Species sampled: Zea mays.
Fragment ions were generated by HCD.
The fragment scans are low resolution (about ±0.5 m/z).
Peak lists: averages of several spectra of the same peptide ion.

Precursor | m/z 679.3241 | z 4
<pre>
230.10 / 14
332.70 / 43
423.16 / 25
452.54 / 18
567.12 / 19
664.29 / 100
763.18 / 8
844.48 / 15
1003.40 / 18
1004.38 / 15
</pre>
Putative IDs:
1. VWHSHDGLAPHSHEPIYSPGDFTK 0.60
Marked peaks:
<pre>
230.10 / 14 y2-H2O
332.70 / 43 y6++
423.16 / 25 b3
452.54 / 18 unknown
567.12 / 19 y5
664.29 / 100 y6
763.18 / 8 unknown
844.48 / 15 b15++
1003.40 / 18 b9
1004.38 / 15 unknown
</pre>